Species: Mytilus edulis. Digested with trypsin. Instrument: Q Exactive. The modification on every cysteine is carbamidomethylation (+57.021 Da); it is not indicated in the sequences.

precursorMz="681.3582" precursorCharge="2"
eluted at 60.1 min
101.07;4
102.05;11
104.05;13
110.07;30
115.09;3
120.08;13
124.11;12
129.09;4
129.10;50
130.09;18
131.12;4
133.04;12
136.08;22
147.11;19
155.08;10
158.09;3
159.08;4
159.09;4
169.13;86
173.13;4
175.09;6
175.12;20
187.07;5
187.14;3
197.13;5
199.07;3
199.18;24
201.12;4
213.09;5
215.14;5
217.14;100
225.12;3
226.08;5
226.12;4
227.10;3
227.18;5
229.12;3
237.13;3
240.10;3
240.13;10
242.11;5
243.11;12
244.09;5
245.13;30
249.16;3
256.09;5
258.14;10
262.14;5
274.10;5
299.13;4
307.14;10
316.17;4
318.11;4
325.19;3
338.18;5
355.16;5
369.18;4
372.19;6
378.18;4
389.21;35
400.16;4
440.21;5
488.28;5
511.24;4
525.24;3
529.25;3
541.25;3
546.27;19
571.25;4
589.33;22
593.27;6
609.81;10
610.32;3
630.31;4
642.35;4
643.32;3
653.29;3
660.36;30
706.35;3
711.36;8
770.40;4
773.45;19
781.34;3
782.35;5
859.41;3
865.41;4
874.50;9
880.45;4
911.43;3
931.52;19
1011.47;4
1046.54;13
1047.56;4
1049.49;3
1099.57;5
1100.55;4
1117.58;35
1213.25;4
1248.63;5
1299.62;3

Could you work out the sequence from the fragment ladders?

The precursor sits at m/z 681.3582 with charge 2+, so the neutral mass is 1360.702 Da.

Beginning at water plus a proton (19.018), read the y ions from the C-terminus:
y1 147.11: +128.09 = K
y3 389.21: +242.10 = a gap that fits N + Q (order open)
y4 488.28: +99.07 = V
y5 589.33: +101.05 = T
y6 660.36: +71.03 = A
y7 773.45: +113.09 = L/I
y8 874.50: +101.05 = T
y9 931.52: +57.02 = G
y10 1046.54: +115.02 = D
y11 1117.58: +71.04 = A
y12 1248.63: +131.05 = M
From: last y ion; to: whole peptide (MH+); difference: 113.08 = L/I

The b ions, taken from the N-terminus, build up from a proton (1.007):
b2 245.13: +244.12 = a gap that fits F + P, or L/I + M (order open)
b3 316.17: +71.04 = A

So far the sequence reads LMADGTLATV(242.10 Da)K, with masses in place of the unread parts. Any L could be I.

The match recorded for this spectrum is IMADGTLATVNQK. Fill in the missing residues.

242.10 Da is NQ, whose residues add up to 242.102.
Peptide mass: 1360.702 Da (calculated).

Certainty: almost certain
Annotated peaks:
y1: 147.11
y3: 389.21
y4: 488.28
y5: 589.33
y6: 660.36
y7: 773.45
y8: 874.50
y9: 931.52
y10: 1046.54
y11: 1117.58
y12: 1248.63
b2: 245.13
b3: 316.17
y1-H2O: 129.10
y1-NH3: 130.09
y2-NH3: 258.14
y3-NH3: 372.19
y6-H2O: 642.35
y11-H2O: 1099.57
y11-NH3: 1100.55
b6-H2O: 571.25
a2: 217.14
int GT: 159.08
int TV-CO: 173.13
int AD: 187.07
int TL-CO: 187.14
int TL-H2O: 197.13
int TV: 201.12
int TL: 215.14
int NQ: 243.11
int ADG: 244.09
int DGT-H2O: 256.09
int DGT: 274.10
int MAD: 318.11
imm(Q): 101.07
imm(M): 104.05